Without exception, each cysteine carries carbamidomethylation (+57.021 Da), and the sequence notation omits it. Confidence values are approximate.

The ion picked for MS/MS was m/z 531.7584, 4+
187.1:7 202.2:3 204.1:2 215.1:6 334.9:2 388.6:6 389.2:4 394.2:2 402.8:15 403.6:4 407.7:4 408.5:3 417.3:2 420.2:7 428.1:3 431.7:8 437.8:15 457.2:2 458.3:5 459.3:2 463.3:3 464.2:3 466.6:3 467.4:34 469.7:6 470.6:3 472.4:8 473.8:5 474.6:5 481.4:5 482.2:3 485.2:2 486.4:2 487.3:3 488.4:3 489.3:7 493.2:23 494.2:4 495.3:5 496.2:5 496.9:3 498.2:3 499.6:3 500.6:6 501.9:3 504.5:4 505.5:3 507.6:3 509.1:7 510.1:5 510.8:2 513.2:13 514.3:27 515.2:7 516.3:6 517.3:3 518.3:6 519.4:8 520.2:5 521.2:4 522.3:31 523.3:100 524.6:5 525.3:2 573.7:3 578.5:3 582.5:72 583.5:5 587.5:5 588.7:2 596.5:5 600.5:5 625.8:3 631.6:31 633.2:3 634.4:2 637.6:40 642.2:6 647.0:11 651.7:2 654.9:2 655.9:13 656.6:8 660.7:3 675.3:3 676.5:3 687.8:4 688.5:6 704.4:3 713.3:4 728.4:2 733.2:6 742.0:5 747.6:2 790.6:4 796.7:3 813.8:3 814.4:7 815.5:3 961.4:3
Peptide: TIKALDGDFTEENRAQCR - almost certain, 99%
PTMs: only the fixed ones | Elemental formula: C87H142N28O32S | Mass error: -1.0 ppm | Backbone bonds with an ion: 5 of 17 | Source protein: Talin-1 (Tln1, P26039) | Position in protein: 1542-1559 | Observed mass: 2123.004 Da | Residues the ladder does not order: T1-I2, K3-D8, T10-E11, N13-R18
Assignments: 215.1 (b2); 402.8 (y6^2); 431.7 (y10-H2O^3); 437.8 (y10^3); 467.4 (y7^2); 472.4 (b9-H2O^2); 523.3 (b10-H2O^2 or b10-NH3^2); 582.5 (y9^2); 637.6 (y16^3); 647.0 (y10-H2O^2); 655.9 (y10^2); 814.4 (b8); 815.5 (b8 isotope)

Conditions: The sample originates from Mus musculus. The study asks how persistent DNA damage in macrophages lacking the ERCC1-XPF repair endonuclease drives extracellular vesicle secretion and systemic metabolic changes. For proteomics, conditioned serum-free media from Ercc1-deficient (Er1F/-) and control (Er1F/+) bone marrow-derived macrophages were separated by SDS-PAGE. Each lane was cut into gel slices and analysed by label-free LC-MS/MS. The proteins were cleaved with trypsin. Acquisition was done on LTQ Orbitrap. Fragment m/z values are accurate only to about 0.5.